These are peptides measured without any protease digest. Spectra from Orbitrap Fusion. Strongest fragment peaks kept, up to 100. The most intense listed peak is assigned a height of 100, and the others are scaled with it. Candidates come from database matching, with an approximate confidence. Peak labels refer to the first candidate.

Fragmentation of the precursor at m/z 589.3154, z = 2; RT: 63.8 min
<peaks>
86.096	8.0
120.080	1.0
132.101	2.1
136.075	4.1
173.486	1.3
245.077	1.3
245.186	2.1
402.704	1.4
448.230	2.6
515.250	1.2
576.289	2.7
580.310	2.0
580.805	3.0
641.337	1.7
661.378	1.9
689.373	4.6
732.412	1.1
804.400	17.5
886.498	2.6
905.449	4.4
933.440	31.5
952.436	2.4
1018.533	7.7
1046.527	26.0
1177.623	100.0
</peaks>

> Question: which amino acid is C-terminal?
That is leucine or isoleucine (L/I).

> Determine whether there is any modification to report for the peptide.
No, none.

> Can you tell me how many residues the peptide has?
A total of 9 residues.

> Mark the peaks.
132.101 (y1) | 245.186 (y2) | 886.498 (y7) | 448.230 (b3) | 576.289 (b4) | 689.373 (b5) | 804.400 (b6) | 402.704 (b6²⁺) | 933.440 (b7) | 1046.527 (b8) | 515.250 (b8-NH3²⁺) | 661.378 (a5) | 905.449 (a7) | 1018.533 (a8) | 580.310 (precursor-H2O²⁺) | 580.805 (precursor-NH3²⁺) | 1177.623 (precursor) | 245.077 (int. DE) | 86.096 (immonium L/I) | 136.075 (immonium Y)

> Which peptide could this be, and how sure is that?
  YQRQIDELL - 99%

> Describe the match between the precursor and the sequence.
Calculated m/z 589.3142 implies an error of +2.0 ppm.

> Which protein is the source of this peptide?
Charged multivesicular body protein 6 (CHMP6, Q96FZ7), residues 136 to 144.